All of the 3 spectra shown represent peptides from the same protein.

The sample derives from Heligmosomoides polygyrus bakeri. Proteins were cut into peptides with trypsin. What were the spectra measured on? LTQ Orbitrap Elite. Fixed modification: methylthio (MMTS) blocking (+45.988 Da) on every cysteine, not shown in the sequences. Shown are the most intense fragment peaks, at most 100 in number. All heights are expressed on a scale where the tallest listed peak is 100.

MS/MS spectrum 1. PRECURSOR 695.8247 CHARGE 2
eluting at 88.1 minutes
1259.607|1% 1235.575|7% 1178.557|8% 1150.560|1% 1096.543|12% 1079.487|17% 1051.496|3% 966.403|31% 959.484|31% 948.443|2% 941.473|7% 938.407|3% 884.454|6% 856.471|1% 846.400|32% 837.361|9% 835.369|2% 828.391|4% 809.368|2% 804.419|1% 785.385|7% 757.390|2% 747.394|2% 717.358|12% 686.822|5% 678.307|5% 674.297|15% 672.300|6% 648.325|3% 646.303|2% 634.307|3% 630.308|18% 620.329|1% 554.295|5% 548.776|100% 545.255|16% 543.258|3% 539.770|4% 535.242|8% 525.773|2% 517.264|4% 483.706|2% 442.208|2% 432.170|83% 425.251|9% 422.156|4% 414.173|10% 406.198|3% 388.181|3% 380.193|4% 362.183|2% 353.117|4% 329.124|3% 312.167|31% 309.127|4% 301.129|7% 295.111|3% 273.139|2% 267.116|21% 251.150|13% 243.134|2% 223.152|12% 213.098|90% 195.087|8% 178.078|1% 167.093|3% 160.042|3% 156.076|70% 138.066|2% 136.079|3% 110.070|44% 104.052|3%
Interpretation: MYHIEYEIVGH (very strong, 99%)
Peak assignments:
104.052	immonium M
110.070	immonium H
138.066	y1-H2O
156.076	y1
195.087	y2-H2O
213.098	y2
243.134	IE internal
251.150	HI internal
267.116	a2
295.111	b2
301.129	YH internal
312.167	y3
362.183	HIE-H2O internal
380.193	HIE internal
406.198	IEY internal
422.156	EYE internal
425.251	y4
432.170	b3
483.706	b7^2+
517.264	a4
535.242	IEYE internal
539.770	y9-H2O^2+
543.258	YHIE internal
545.255	b4
548.776	y9^2+
554.295	y5
630.308	y10^2+
646.303	a5
674.297	b5
686.822	precursor-H2O^2+
717.358	y6
809.368	a6
828.391	y7-H2O
837.361	b6
846.400	y7
938.407	a7
941.473	y8-H2O
959.484	y8
966.403	b7
1051.496	a8
1079.487	b8
1096.543	y9
1150.560	a9
1178.557	b9
1235.575	b10
1259.607	y10

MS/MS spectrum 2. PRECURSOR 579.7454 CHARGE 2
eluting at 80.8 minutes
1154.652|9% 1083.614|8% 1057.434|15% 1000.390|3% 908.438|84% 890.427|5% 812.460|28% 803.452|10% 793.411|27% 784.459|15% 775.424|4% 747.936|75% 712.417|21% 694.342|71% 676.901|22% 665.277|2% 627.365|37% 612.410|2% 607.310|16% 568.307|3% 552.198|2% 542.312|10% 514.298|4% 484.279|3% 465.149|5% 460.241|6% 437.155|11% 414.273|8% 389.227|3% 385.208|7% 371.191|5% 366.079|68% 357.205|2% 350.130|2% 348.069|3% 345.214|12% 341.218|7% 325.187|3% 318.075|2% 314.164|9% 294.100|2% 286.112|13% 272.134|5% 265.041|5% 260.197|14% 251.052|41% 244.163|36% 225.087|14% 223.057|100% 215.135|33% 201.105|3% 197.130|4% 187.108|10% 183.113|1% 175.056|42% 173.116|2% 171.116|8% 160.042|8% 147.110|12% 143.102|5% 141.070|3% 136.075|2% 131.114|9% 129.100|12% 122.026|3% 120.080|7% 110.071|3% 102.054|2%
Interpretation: TCDVSFDTPK (very strong, 99%)
Peak assignments:
120.080	immonium F
187.108	VS internal
223.057	a2
244.163	y2
251.052	b2
345.214	y3
348.069	b3-H2O
366.079	b3
437.155	a4
460.241	y4
465.149	b4
607.310	y5
694.342	y6
793.411	y7
890.427	y8-H2O
908.438	y8
1057.434	y9

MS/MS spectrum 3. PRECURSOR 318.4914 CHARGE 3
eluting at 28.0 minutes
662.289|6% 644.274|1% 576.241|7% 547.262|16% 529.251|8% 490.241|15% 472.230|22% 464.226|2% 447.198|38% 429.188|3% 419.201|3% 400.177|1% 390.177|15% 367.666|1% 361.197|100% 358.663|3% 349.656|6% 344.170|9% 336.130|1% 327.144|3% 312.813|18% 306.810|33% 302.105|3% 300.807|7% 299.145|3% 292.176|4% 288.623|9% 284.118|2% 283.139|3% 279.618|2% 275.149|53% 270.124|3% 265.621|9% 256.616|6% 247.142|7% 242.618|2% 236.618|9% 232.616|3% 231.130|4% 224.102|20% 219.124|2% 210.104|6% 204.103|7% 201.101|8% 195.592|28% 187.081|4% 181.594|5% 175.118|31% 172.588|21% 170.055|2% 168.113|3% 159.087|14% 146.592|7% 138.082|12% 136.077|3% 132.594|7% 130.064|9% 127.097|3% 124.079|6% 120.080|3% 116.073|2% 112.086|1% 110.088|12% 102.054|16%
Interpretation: [+26.0157]-KHDGEWR (strong, 85%); else something else (very weak, 15%)
Peak assignments:
102.054	immonium E
112.086	immonium R-NH3
146.592	b2^2+
172.588	y2-NH3^2+
175.118	y1
195.592	b3-NH3^2+
204.103	b3^2+
224.102	b4-NH3^2+
232.616	b4^2+
236.618	y3-H2O^2+
265.621	y4-NH3^2+
275.149	b2-NH3
288.623	b5-NH3^2+
292.176	b2
312.813	precursor-NH3^3+
344.170	y2-NH3
361.197	y2
390.177	b6^2+
400.177	y6^2+
447.198	b4-NH3
464.226	b4
472.230	y3-H2O
490.241	y3
529.251	y4-H2O
547.262	y4
576.241	b5-NH3
644.274	y5-H2O
662.289	y5

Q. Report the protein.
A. SnoaL-like domain-containing protein (HPBE_LOCUS351, A0A183F2I9).

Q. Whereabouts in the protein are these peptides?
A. TCDVSFDTPK (111-120), KHDGEWR (133-139), MYHIEYEIVGH (140-150).

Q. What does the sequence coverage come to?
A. Residue count: 28 covered of 151 total (19%).